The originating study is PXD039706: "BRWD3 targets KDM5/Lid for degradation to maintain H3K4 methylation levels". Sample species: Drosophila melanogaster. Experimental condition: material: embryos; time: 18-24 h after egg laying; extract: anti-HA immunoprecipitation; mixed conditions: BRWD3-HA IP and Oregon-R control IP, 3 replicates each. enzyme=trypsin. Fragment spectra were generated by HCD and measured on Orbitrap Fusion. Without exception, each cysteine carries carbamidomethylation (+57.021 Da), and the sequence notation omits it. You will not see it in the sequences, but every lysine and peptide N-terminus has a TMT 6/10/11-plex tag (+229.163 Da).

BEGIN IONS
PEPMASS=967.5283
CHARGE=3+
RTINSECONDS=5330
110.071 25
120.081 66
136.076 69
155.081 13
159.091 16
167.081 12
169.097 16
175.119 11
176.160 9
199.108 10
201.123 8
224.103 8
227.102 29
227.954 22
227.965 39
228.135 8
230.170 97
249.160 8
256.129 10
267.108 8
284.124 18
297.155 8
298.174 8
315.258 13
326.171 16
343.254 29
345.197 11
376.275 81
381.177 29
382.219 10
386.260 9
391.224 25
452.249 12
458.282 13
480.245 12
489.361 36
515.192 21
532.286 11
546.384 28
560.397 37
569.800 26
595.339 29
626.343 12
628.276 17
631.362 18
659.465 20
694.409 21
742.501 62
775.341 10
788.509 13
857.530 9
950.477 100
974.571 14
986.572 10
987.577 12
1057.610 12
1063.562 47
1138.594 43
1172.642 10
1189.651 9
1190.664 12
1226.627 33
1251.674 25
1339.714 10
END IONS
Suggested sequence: IGSGSFGDIYLGTTINTGEEVAIK (0.99)
Modified residues: only the fixed ones
Elemental formula: C124[13C]8H212N28[15N]2O42
Error: +1.6 ppm
Share of listed intensity explained: 50%
Cleavages seen: 13 of 23
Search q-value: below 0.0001
From protein: Discs overgrown protein kinase (dco, O76324)
Location: 15-38
Observed mass: 2899.563 Da
Order not shown by the fragments: G2-S5, F6-D8, G12-I15, N16-T17, G18-E19
Ions assigned:
* 950.48 = b8
* 230.17 = cleaved tag
* 376.28 = y1
* 136.08 = immonium Y
* 120.08 = immonium F
* 1063.56 = b9
* 560.40 = y3
* 489.36 = y2
* 1226.63 = b10
* 595.34 = y9 2+
* 343.25 = b1
* 659.47 = y4
* 631.36 = b5
* 974.57 = y7
* 315.26 = a1
* 788.51 = y5
* 1057.61 = y8-H2O
* 1172.64 = y9-NH3
* 1339.71 = b11
* 228.14 = int(IN)